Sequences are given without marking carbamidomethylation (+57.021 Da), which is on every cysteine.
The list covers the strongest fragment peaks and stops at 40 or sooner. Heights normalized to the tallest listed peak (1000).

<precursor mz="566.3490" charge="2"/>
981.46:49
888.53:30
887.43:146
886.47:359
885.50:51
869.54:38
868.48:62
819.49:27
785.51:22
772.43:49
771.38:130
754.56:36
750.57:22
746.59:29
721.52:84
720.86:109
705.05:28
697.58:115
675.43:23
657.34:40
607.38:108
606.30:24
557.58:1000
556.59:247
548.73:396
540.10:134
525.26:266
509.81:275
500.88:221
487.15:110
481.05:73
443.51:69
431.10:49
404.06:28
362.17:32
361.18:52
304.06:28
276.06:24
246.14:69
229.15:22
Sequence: LK[Label:2H(4)]DNK[Label:2H(4)]PNYK[Label:2H(4)] (confident, 99%)
Elemental formula: C50H70[2H]12N14O15 | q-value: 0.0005 | From protein: Pescadillo homolog (PES1, O00541) | Organism: Homo sapiens | Measured neutral mass: 1130.683 Da | Order not shown by the fragments: P6-Y8
Peak labels: b2-NH3 at 229.15, b2 at 246.14, b3 at 361.18, y8-H2O^2 at 500.88, y8^2 at 509.81, y4 at 525.26, p-H2O^2 at 557.58, b5 at 607.38, y5 at 657.34, y6 at 771.38, y6 isotope at 772.43, y7-H2O at 868.48, y7-H2O isotope at 869.54, y7 at 886.47, y7 isotope at 887.43, b8 at 981.46

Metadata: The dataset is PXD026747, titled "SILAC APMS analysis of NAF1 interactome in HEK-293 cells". Species sampled: Homo sapiens. Sample details: strain: Flp-In T-REx 293; material: cells; time: 3 h induction. The protease used was trypsin. Acquisition was done on LTQ Orbitrap Elite. The fragment scans are low resolution (about ±0.5 m/z).